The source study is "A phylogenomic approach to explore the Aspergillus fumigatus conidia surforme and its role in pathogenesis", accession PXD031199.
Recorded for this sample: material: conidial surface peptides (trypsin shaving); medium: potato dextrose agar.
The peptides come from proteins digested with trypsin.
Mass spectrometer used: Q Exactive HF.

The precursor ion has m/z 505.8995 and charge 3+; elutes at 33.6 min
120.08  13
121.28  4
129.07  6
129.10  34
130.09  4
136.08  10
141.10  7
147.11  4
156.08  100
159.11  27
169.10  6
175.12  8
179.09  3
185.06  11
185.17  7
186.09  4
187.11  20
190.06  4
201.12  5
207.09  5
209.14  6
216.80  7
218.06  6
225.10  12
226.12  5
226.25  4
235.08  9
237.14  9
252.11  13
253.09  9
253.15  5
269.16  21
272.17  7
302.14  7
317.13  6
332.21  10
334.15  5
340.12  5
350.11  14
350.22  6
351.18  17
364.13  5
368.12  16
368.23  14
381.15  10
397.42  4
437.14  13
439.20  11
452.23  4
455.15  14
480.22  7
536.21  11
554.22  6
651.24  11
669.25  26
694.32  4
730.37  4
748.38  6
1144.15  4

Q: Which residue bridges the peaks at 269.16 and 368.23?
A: The gap amounts to 99.07; the matching residue is valine (V) at residue mass 99.07.

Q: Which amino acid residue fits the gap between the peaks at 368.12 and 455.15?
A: The residue mass of serine (S) is 87.03, which matches the gap of 87.03.

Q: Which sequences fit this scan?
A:
* DDHSVDVENHVIH: 99%

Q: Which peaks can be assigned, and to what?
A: 156.08 (y1), 159.11 (internal-SV-28), 669.25 (b6), 269.16 (y2), 187.11 (internal-SV), 351.18 (internal-NHV), 368.12 (b3), 368.23 (y3), 455.15 (b4), 350.11 (b3-18), 252.11 (internal-NH), 437.14 (b4-18), 225.10 (internal-HS), 439.20 (internal-DHSV), 536.21 (b5-18), 651.24 (b6-18), 381.15 (internal-ENH), 253.09 (internal-DH), 237.14 (internal-HV), 480.22 (internal-VENH), 302.14 (internal-SVD), 350.22 (y3-18), 748.38 (y6), 209.14 (internal-HV-28), 554.22 (b5), 169.10 (internal-SV-18), 340.12 (a3), 253.15 (y4^2), 207.09 (internal-HS-18), 730.37 (y6-18)

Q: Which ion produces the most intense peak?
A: Ion: y1. m/z: 156.08. Corresponds to the last residue (H), charge 1+.

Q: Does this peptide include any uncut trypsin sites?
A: No missed cleavages.